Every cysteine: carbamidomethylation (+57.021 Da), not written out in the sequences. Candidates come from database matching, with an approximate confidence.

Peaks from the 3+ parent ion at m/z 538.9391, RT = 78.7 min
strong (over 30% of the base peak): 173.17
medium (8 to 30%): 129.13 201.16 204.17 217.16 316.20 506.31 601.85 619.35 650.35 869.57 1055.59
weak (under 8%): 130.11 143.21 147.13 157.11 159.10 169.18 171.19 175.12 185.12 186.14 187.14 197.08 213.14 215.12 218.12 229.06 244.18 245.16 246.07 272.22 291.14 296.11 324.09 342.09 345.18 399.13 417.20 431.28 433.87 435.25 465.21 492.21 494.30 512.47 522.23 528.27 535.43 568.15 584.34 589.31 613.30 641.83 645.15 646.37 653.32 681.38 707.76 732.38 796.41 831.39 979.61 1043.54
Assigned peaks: 129.13 (y1-H2O) | 147.13 (y1) | 173.17 (a2) | 187.14 (y2-NH3) | 201.16 (b2) | 204.17 (y2) | 291.14 (y3) | 316.20 (b3) | 435.25 (y8++) | 506.31 (y5) | 528.27 (y10++) | 601.85 (y11++) | 619.35 (y6) | 650.35 (y12++) | 732.38 (y7) | 869.57 (y8) | 1055.59 (y10)
Likeliest peptide: SLDPFGEHLITNSGK (confident)
Mods: none
Monoisotopic mass: 1613.8049 Da
Error: -5.9 ppm
Explained intensity: 57%
Bond coverage: 11 of 14
Source protein: Chromatin-remodeling complex ATPase (AB1Y20_006563, A0AB34IYG2)
Location: 557-571
Order taken from the database: S1-L2, G6-E7, T11-N12

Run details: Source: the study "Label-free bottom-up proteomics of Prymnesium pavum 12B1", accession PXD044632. The sample under study is from Prymnesium parvum. Sample details: strain: 12B1; material: lyophilized cell pellet; extract: tryptic peptides (urea/SDS lysate). Protease for the digest: trypsin. Acquired on Orbitrap Fusion with HCD. MS2 resolution: low (0.5 m/z tolerance).